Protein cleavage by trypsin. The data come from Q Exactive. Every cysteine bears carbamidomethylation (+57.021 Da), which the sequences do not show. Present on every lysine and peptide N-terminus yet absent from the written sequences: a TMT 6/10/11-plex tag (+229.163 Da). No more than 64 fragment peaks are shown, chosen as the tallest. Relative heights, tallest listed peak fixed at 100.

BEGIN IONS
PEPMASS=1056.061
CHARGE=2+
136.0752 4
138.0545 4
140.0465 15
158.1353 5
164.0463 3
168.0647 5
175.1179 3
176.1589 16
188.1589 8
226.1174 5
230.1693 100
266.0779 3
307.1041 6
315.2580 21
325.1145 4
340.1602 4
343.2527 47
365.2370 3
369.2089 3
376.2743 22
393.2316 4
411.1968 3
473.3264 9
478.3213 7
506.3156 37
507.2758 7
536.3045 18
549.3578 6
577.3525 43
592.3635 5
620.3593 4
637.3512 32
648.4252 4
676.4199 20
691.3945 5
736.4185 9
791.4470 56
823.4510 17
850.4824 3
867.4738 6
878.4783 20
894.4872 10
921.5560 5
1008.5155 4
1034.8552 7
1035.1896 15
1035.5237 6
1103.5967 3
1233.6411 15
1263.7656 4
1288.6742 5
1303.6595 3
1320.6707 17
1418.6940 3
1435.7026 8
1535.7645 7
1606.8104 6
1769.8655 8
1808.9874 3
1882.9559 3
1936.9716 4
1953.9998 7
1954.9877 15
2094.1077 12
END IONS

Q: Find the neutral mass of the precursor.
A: Take the m/z, subtract 1.00728, multiply what remains by 2, and you get 2110.107 Da.

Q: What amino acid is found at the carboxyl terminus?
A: Lysine (K)

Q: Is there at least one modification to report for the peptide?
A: None to report.

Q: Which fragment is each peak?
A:
ion	m/z
cleaved tag	230.1693
b5	791.4470
b1	343.2527
b3	577.3525
b2	506.3156
y3	637.3512
y1	376.2743
a1	315.2580
b4	676.4199
b6	878.4783
y2	536.3045
y10	1320.6707
y5	823.4510
y9	1233.6411
y6	894.4872
y4	736.4185
y11	1435.7026
a2	478.3213
a3	549.3578
b10	1288.6742
PQ internal	226.1174
a4	648.4252
Y immonium	136.0752
PQN internal	340.1602
a6	850.4824
b8	1103.5967
PQNA internal	411.1968

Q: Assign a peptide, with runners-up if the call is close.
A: LYAVDSPQNASVTCK (99%)

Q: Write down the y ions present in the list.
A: y1, y2, y3, y4, y5, y6, y9, y10 and y11.